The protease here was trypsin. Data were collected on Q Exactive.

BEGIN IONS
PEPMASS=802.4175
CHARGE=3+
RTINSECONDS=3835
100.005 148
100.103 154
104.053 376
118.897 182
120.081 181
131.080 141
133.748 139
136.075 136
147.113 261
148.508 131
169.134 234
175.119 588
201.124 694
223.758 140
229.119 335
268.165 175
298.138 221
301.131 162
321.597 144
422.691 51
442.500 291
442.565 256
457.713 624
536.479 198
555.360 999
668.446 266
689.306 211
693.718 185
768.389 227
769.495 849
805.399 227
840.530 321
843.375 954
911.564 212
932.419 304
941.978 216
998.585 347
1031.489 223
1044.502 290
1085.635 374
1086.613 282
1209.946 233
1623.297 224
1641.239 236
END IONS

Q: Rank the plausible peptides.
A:
1) HYGPAYATAVGTMSSAATLPVALR [0.99]

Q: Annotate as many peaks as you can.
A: 104.053 immonium M, 136.075 immonium Y, 175.119 y1, 268.165 int(PVA), 301.131 b2, 457.713 b9-H2O^2, 555.360 y5, 668.446 y6, 689.306 b6, 769.495 y7, 840.530 y8, 843.375 b8-H2O, 911.564 y9, 932.419 b9, 998.585 y10, 1031.489 b10, 1085.635 y11

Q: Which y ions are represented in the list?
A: y1, y5, y6, y7, y8, y9, y10 and y11.

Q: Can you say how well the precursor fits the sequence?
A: The calculated m/z comes out at 802.4142, for an error of +4.1 ppm.